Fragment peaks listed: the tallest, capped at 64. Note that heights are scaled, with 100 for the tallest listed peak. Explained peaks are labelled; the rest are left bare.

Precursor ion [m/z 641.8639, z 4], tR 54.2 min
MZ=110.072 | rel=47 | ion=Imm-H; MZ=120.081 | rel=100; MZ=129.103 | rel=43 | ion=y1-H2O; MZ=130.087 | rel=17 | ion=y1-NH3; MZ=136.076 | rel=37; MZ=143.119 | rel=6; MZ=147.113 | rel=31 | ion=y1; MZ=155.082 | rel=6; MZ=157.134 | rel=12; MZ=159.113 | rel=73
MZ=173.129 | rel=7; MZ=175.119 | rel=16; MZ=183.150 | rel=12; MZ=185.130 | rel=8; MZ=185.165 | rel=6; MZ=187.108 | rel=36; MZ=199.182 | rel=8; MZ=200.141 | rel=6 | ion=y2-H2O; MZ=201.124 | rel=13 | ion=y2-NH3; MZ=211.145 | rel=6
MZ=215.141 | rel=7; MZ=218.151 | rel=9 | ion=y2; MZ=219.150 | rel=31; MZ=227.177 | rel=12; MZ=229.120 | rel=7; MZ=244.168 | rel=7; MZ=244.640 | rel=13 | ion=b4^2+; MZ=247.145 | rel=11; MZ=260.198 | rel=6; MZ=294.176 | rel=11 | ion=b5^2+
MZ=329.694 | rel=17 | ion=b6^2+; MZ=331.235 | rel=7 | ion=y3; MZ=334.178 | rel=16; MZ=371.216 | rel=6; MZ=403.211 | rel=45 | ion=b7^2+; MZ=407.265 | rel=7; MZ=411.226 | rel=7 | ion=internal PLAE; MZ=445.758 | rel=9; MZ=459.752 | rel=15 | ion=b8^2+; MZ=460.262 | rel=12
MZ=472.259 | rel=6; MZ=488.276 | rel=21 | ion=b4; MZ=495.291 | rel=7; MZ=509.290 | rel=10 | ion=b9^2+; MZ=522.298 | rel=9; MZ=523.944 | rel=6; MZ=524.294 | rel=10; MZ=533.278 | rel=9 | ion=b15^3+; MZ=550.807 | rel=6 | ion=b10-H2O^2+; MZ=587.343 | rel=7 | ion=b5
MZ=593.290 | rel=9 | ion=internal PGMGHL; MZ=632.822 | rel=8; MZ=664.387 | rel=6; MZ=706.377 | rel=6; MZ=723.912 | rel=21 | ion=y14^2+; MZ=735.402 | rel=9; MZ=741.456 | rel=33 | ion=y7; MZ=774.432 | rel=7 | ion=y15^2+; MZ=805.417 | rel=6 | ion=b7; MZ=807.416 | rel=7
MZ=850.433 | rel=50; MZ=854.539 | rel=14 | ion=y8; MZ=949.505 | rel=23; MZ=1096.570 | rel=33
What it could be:
  RPPHVAM[+15.9949]LVTPGMGHLIPLAELAK (strong, 90%)
Modifications: oxidation on M7
Elemental formula: C116H194N32O29S2
Monoisotopic mass: 2563.4131 Da
Mass error: +5.2 ppm
Share of listed intensity explained: 40%
Bonds covered: 13 of 23
Order not shown by the fragments: R1-H4, P11-H15, P18-E21
Another precursor seems to contribute: SVFVDNVDFLK/2 at m/z 641.84, with b2 187.108, y2 260.198, b3 334.178, y3 407.265, y4 522.298, y6 735.402, y7 850.433, y8 949.505, y9 1096.570

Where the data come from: The sample under study is from Triticum aestivum. GFP-tagged wheat proteins TaRACK1B, TaSGT1 and TaHSP90 were transiently expressed in wheat protoplasts and immunoprecipitated to identify their co-purifying interacting proteins by LC-MS/MS. Each run holds the pull-down of one bait protein. Sample details: material: protoplasts; genotype: transient expression of TaSGT1-GFP; treatment: bait TaSGT1-GFP; time: 16 h after transfection; extract: immunoprecipitation eluate. Proteins were proteolysed with trypsin. Method used for fragmentation: HCD.